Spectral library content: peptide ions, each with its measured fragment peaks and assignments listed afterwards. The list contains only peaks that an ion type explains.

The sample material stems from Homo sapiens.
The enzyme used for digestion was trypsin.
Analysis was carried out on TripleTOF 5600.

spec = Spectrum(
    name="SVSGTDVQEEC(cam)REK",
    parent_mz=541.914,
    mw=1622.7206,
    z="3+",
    msms={159.112: (22, "a2"), 187.107: (12, "b2"), 414.196: (3, "b5-H2O"), 539.251: (4, "y8^2+"), 592.281: (2, "y4"), 596.765: (3, "y9^2+"), 647.286: (3, "y10^2+"), 675.805: (10, "y11^2+"), 703.326: (3, "y5-H2O"), 710.317: (4, "y12-H2O^2+"), 710.801: (4, "y12-NH3^2+"), 719.325: (100, "y12^2+"), 721.335: (8, "y5"), 850.384: (8, "y6"), 961.423: (5, "y7-NH3"), 978.444: (12, "y7"), 1077.481: (4, "y8")}
)
ID confidence: 0.99

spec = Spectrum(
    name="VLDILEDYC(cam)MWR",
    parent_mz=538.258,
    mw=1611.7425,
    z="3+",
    msms={86.096: (18, "imm(L/I)"), 133.043: (10, "imm(C(cam))"), 136.074: (27, "imm(Y)"), 175.120: (15, "y1"), 185.168: (13, "a2"), 213.160: (13, "b2"), 328.186: (42, "b3"), 344.168: (11, "y2-NH3"), 358.159: (10, "int(LED)"), 361.194: (27, "y2"), 413.273: (20, "a4"), 441.267: (17, "b4"), 492.243: (63, "y3"), 635.246: (12, "y4-NH3"), 652.278: (100, "y4"), 798.438: (15, "b7"), 815.332: (41, "y5"), 930.359: (27, "y6"), 1059.399: (13, "y7")}
)
ID confidence: 0.99